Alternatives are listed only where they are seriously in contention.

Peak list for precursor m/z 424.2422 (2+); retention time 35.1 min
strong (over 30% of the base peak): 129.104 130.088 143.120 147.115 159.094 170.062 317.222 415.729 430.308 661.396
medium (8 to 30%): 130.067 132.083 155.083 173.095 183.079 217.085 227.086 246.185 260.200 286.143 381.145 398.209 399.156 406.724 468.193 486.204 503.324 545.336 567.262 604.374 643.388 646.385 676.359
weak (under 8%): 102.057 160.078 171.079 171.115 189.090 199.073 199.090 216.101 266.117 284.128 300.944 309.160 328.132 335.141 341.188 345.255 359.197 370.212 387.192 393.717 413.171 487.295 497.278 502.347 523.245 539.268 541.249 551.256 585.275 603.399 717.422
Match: WGTGTVVK
Match probability: 99%
Alternative assignments: nothing close
Precursor mass error: +11.7 ppm
Cleavages seen: 6 of 7
Neutral mass: 846.470 Da
Peak labels:
y1-H2O: 129.104
y1-NH3: 130.088
y1: 147.115
W immonium: 159.094
GTG internal: 216.101
y2: 246.185
y3: 345.255
TGTV internal: 359.197
precursor-NH3²⁺: 415.729
y5: 503.324
y6: 604.374
y7-H2O: 643.388
y7: 661.396

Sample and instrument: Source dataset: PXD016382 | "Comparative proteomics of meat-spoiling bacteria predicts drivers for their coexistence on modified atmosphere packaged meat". Sample conditions: material: bacterial cells; medium: meat simulation medium; time: exponential growth phase. The proteins underwent trypsin digestion. Instrument and fragmentation method: Q Exactive HF-X, HCD.